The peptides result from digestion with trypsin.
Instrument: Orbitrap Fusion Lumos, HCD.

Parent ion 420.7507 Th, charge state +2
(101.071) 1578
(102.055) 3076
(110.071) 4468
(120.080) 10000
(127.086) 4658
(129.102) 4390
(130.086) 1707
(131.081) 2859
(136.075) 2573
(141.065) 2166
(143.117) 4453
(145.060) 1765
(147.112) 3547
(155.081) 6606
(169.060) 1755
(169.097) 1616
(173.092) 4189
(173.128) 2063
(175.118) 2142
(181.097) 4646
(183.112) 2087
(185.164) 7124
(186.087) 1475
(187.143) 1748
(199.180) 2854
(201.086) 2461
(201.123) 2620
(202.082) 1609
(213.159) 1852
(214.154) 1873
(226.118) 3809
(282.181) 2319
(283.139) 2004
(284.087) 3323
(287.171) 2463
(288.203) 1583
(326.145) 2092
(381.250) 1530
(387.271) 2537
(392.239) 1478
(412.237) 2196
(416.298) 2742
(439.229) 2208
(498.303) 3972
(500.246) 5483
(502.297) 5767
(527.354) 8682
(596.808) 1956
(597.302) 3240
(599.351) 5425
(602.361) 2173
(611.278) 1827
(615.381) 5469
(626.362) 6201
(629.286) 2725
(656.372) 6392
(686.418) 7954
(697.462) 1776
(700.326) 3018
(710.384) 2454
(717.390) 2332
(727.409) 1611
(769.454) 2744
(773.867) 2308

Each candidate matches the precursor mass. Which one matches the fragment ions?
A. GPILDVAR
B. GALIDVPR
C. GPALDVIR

C fits best.

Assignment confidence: 99%
Assignments: a2 = 127.09 | b2 = 155.08 | y1 = 175.12 | b3 = 226.12 | internal PAL = 282.18 | y2 = 288.20 | y3 = 387.27 | y7²⁺ = 392.24 | precursor-NH3²⁺ = 412.24 | y4 = 502.30 | y5 = 615.38 | y6 = 686.42